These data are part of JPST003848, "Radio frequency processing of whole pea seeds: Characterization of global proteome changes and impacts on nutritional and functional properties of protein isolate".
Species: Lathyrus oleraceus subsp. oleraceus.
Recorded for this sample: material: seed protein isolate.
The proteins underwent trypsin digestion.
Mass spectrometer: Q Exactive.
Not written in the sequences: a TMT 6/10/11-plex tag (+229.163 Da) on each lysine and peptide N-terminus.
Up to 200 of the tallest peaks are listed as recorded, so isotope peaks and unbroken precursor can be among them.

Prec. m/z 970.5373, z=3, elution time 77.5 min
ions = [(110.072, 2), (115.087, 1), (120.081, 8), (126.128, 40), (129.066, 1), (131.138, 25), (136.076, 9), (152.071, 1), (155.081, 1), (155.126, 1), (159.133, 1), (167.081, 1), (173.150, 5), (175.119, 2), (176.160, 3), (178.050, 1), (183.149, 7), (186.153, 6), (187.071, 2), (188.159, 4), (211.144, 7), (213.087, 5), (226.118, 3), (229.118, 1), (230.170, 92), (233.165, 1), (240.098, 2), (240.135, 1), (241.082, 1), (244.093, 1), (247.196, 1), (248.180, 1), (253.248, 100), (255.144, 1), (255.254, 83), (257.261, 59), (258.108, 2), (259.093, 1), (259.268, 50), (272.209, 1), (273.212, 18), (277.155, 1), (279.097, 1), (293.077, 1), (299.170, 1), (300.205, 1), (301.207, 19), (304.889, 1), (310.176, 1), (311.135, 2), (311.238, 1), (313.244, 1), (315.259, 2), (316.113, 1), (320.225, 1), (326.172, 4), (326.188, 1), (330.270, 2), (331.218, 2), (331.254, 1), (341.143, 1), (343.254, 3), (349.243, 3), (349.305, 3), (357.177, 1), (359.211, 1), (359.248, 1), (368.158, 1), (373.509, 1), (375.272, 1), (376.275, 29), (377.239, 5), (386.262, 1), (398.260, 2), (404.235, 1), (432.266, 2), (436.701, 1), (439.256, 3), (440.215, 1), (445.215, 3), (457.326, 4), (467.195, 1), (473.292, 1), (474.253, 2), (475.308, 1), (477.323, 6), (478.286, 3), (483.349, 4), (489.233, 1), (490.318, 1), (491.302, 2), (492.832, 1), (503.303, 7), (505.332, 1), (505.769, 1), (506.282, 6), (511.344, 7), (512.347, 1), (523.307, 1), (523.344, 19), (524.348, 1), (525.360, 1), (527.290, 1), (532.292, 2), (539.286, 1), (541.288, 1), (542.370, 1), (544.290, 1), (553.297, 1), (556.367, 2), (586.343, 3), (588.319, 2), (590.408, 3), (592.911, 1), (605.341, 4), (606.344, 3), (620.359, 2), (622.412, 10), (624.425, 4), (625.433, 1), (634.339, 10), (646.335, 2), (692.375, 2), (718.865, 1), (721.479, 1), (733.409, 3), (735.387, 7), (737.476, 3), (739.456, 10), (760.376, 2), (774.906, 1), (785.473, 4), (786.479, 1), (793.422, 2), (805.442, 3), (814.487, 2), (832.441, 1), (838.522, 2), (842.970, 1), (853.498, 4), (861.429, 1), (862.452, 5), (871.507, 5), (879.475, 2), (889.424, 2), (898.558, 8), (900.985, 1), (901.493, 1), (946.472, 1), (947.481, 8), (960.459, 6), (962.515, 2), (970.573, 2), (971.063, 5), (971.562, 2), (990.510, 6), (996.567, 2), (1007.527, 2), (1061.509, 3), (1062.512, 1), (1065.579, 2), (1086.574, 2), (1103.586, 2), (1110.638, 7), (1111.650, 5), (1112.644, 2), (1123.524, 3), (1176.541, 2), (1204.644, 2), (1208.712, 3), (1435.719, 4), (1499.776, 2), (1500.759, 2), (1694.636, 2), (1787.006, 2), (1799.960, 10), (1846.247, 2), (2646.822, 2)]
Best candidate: APLIDNPDFKDDPDLYVFK 99%
Mods: only the fixed ones
Chemical formula: C128[13C]12H212N25[15N]3O38
Calculated mass: 2908.5831 Da
Precursor mass error: +2.4 ppm
Share of listed intensity explained: 39%
Bonds covered: 14 of 18
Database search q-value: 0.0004
From protein: Calreticulin (KIW84_064128, A0A9D4WAS3)
Protein positions: 297-315
Species: Pisum sativum
Neutral mass: 2908.590 Da
Order not shown by the fragments: P7-D8, F9-D11, P13-D14
Matched peaks: 120.081 -> F immonium; 126.128 -> reporter ion; 131.138 -> reporter ion; 136.076 -> Y immonium; 230.170 -> whole tag; 273.212 -> a1; 301.207 -> b1; 326.172 -> int(PDL); 359.248 -> y1-NH3; 376.275 -> y1; 398.260 -> b2; 439.256 -> int(PLID); 440.215 -> int(IDNP); 483.349 -> a3; 489.233 -> int(PDLY); 505.332 -> y2-H2O; 511.344 -> b3; 512.347 -> b3 isotope; 523.344 -> y2; 524.348 -> y2 isotope; 553.297 -> int(PLIDN); 588.319 -> int(KDD); 620.359 -> int(DFK); 622.412 -> y3; 624.425 -> b4; 625.433 -> b4 isotope; 735.387 -> int(DFKD); 739.456 -> b5; 785.473 -> y4; 786.479 -> y4 isotope; 832.441 -> int(PDFKD); 842.970 -> b11^2+; 853.498 -> b6; 898.558 -> y5; 996.567 -> y6-NH3; 1065.579 -> b8; 1110.638 -> y7; 1111.650 -> y7 isotope; 1112.644 -> y7 2nd isotope; 1799.960 -> b12